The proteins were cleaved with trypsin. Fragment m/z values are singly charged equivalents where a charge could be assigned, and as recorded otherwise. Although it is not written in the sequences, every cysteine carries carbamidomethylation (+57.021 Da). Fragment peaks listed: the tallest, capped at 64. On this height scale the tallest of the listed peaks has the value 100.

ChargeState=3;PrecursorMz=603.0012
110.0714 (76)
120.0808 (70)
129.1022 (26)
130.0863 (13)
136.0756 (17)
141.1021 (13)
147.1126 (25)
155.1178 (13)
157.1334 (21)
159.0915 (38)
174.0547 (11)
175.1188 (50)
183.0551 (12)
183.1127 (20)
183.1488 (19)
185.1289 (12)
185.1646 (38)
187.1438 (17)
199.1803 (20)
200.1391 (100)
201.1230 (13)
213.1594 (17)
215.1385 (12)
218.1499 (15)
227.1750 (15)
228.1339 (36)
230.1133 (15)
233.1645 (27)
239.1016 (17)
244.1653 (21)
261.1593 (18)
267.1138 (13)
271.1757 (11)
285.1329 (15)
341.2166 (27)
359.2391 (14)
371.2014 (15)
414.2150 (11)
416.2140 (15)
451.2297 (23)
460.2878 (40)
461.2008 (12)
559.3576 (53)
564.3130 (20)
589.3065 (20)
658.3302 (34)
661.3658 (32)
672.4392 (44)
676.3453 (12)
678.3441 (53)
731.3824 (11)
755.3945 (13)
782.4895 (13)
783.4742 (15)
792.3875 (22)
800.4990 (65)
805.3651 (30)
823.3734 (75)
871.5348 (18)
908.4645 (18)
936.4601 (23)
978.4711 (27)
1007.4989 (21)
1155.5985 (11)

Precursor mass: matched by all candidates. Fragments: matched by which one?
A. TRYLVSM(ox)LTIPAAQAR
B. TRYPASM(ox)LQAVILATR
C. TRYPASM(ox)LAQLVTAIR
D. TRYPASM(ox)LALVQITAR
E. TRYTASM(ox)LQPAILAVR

C.

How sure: firm
Matched peaks: 136.0756: Imm-Y, 175.1188: y1, 271.1757: y2-NH3, 341.2166: internal QLV, 359.2391: y3, 460.2878: y4, 559.3576: y5, 589.3065: b5, 658.3302: b6-H2O, 672.4392: y6, 676.3453: b6, 782.4895: y7-H2O, 783.4742: y7-NH3, 800.4990: y7, 805.3651: b7-H2O, 823.3734: b7, 871.5348: y8, 908.4645: a8, 936.4601: b8, 1007.4989: b9